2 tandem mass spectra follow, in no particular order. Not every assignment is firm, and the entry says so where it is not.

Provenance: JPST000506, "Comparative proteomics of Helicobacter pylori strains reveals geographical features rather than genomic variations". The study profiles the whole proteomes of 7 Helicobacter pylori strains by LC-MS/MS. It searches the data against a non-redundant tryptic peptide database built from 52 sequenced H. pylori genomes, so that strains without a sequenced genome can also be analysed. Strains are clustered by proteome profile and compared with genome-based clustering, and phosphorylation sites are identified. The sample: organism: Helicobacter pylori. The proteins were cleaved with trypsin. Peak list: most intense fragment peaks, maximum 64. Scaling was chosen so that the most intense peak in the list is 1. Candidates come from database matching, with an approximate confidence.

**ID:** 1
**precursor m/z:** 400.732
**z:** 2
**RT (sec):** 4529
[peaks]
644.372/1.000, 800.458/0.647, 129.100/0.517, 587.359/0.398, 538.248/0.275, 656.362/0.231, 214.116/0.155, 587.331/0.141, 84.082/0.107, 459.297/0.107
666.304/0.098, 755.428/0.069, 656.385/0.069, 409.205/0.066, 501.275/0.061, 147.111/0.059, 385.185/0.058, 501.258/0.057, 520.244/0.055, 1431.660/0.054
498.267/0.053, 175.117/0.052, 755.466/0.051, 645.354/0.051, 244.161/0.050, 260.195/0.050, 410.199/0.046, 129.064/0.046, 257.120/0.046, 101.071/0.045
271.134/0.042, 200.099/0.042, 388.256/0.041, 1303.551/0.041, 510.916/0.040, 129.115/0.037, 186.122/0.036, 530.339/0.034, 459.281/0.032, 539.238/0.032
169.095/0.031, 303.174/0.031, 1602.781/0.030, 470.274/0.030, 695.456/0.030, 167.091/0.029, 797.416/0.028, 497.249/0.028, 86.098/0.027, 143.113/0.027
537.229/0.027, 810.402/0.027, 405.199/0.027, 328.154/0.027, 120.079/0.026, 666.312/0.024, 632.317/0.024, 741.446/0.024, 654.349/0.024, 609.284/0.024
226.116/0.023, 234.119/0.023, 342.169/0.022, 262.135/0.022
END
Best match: [+57.0215]-VGGAAQIK (0.75)
Annotation: 147.111 y1; 260.195 y2; 388.256 y3; 459.297 y4; 530.339 y5; 587.359 y6; 644.372 y7; 214.116 b2; 654.349 b7; 129.100 a1; 186.122 a2; 800.458 p; 129.064 int(GA); 86.098 imm L/I; 101.071 imm Q

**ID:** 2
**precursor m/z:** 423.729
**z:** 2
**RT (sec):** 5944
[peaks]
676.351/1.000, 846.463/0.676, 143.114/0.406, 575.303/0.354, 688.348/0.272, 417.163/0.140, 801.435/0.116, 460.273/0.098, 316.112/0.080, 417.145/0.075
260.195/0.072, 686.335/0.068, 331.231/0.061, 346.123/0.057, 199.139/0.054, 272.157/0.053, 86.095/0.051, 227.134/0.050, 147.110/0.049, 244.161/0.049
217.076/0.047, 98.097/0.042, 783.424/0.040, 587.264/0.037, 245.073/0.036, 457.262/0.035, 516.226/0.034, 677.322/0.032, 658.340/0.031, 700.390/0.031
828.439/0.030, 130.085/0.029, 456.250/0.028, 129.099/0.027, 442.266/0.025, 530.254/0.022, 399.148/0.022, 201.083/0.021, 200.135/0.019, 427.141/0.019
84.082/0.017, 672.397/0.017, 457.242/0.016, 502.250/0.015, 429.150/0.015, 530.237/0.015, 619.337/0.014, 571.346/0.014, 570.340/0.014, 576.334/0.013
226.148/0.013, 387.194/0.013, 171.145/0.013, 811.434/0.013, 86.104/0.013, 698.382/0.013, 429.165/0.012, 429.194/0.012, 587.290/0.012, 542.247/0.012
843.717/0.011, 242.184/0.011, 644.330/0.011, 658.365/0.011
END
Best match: [+57.0215]-ITDEAIK (0.80)
Annotation: 147.110 y1; 260.195 y2; 331.231 y3; 460.273 y4; 575.303 y5; 676.351 y6; 272.157 b2; 516.226 b4; 587.264 b5; 130.085 y1-NH3; 242.184 y2-H2O; 442.266 y4-H2O; 658.340 y6-H2O; 244.161 a2; 245.073 int(DE); 316.112 int(DEA); 346.123 int(TDE); 429.194 int(DEAI); 86.095 imm L/I